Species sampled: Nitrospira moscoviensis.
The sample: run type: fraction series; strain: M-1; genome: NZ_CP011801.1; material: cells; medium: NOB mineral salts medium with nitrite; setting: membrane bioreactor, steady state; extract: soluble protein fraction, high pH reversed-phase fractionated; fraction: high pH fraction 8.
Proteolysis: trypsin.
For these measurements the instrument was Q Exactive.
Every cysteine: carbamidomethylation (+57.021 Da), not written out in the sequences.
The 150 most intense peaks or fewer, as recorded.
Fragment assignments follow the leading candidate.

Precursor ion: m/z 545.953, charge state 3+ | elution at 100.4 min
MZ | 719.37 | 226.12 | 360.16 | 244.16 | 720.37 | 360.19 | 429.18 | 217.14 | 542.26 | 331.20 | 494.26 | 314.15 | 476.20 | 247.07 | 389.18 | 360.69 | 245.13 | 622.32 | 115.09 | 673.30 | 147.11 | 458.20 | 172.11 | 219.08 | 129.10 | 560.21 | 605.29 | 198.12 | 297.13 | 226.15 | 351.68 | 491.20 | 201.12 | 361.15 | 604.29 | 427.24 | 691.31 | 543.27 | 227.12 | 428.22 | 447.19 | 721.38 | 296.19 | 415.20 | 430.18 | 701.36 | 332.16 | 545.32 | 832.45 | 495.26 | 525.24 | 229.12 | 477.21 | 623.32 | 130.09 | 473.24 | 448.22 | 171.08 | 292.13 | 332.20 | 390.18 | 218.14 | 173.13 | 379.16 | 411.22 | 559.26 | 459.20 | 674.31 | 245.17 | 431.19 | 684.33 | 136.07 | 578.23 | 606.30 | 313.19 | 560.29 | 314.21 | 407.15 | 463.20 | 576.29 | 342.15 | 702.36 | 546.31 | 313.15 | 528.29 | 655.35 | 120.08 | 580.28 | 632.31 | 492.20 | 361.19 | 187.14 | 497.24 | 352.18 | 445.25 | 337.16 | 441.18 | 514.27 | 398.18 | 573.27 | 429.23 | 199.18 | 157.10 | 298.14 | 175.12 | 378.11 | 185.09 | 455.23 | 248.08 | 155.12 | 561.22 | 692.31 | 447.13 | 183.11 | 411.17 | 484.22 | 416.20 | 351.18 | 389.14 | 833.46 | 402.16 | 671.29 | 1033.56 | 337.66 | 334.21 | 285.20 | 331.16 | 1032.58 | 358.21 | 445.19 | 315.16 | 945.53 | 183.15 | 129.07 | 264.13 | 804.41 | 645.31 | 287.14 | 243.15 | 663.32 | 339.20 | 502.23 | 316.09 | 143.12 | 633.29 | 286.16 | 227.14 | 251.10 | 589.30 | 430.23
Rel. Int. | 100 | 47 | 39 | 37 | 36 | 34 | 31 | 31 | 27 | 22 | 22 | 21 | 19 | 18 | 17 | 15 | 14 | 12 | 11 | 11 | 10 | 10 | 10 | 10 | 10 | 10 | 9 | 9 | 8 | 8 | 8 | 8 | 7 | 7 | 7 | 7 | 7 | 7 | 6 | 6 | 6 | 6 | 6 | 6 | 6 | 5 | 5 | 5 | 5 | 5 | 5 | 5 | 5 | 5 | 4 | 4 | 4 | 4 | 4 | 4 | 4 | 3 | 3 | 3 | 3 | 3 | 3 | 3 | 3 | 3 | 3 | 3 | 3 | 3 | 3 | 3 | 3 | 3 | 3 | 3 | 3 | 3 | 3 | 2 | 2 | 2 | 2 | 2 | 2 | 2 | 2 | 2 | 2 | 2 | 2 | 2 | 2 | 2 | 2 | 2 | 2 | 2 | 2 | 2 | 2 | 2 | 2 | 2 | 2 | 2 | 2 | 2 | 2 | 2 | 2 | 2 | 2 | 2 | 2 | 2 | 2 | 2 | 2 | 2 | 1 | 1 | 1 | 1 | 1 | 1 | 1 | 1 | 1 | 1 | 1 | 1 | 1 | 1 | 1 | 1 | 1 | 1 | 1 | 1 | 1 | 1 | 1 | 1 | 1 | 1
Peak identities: 719.37 = y6+ | 226.12 = PQ internal | 360.16 = b3+ | 244.16 = y2+ | 720.37 = y6+ iso1 | 360.19 = y6++ | 217.14 = a2+ | 331.20 = y3+ | 494.26 = y4+ | 247.07 = DM internal | 389.18 = PQY internal | 360.69 = y6++ iso1 | 245.13 = b2+ | 622.32 = y5+ | 673.30 = b6-H2O+ | 147.11 = y1+ | 219.08 = DM-CO internal | 129.10 = y1-H2O+ | 605.29 = y5-NH3+ | 198.12 = PQ-CO internal | 226.15 = y2-H2O+ | 351.68 = y6-NH3++ | 491.20 = b4+ | 201.12 = LS internal | 691.31 = b6+ | 227.12 = PQ internal iso1 | 447.19 = DMLS internal | 721.38 = y6+ iso2 | 296.19 = LSL-H2O internal | 701.36 = y6-H2O+ | 332.16 = a3+ | 832.45 = y7+ | 495.26 = y4+ iso1 | 229.12 = ID internal | 623.32 = y5+ iso1 | 130.09 = y1-NH3+ | 473.24 = IDML internal | 292.13 = QY internal | 332.20 = y3+ iso1 | 390.18 = PQY internal iso1 | 218.14 = a2+ iso1 | 173.13 = LS-CO internal | 379.16 = QYS internal | 245.17 = y2+ iso1 | 136.07 = immonium Y | 606.30 = y5-NH3+ iso1 | 314.21 = LSL internal | 463.20 = a4+ | 342.15 = b3-H2O+ | 702.36 = y6-H2O+ iso1 | 492.20 = b4+ iso1 | 361.19 = y6++ iso2 | 352.18 = y6-NH3++ iso1 | 445.25 = MLSL internal | 573.27 = PQYSP internal | 157.10 = y3-H2O++ | 185.09 = SP internal | 248.08 = DM internal iso1 | 692.31 = b6+ iso1 | 183.11 = LS-H2O internal | 351.18 = y6-H2O++ | 833.46 = y7+ iso1 | 1032.58 = y9+ | 945.53 = y8+ | 264.13 = QY-CO internal | 663.32 = a6+ | 339.20 = LPQ internal | 227.14 = y2-NH3+ | 251.10 = YS internal
Candidate: MIDMLSLLPQYSPK
Confidence: 0.99
Mods: none | Share of listed intensity explained: 67% | Backbone bonds with an ion: 12 of 13 | Protein: DNA-directed RNA polymerase subunit omega (rpoZ, A0A0K2GC18) | Protein's organism: Nitrospira moscoviensis | Observed mass: 1634.837 Da | Stretches of unproven order: M1-I2